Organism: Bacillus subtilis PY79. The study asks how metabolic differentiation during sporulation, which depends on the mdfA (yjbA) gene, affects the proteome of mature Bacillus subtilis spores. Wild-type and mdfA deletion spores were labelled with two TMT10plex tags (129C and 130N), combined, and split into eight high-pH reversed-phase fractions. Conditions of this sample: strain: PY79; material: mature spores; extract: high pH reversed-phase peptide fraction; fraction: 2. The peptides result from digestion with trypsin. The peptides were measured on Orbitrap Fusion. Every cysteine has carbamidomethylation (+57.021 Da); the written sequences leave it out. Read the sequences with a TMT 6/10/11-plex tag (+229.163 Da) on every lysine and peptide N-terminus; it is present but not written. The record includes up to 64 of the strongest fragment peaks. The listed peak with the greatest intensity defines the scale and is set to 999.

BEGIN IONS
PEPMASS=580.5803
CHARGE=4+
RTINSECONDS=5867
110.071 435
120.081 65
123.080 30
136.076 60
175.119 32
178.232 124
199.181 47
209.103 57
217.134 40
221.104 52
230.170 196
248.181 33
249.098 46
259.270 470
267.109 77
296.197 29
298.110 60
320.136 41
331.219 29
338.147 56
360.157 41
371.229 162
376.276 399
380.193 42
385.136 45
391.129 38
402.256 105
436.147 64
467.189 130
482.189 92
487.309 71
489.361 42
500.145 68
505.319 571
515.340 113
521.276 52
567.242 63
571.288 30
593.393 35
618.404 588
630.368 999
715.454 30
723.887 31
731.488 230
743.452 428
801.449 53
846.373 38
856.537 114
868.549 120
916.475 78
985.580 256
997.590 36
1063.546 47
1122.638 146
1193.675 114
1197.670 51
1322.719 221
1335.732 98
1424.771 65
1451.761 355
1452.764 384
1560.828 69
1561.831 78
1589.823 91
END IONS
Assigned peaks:
immonium H: 110.071
int HA: 209.103
whole tag: 230.170
int EH-H2O: 249.098
int EH: 267.109
int EHA-H2O: 320.136
b1: 331.219
int EHA: 338.147
y1: 376.276
int IEH: 380.193
b2: 402.256
int EHAE: 467.189
y2-H2O: 487.309
y2: 505.319
b3: 515.340
y3: 618.404
b4: 630.368
a5: 715.454
y4: 731.488
b5: 743.452
b6: 856.537
y5: 868.549
b7: 985.580
y6: 997.590
b8: 1122.638
b9: 1193.675
y8: 1197.670
b10: 1322.719
b11: 1451.761
b11 iso1: 1452.764
ID: TALDIIEHAEEHLIEK - 99%
Chemical formula: C98[13C]8H173N23[15N]2O32
Calculated mass: 2318.2888 Da
Precursor error: +1.4 ppm
Source protein: HTH-type transcriptional repressor OpcR (opcR, O34709)
Protein positions: 4-19
Species: Bacillus subtilis
Observed mass: 2318.292 Da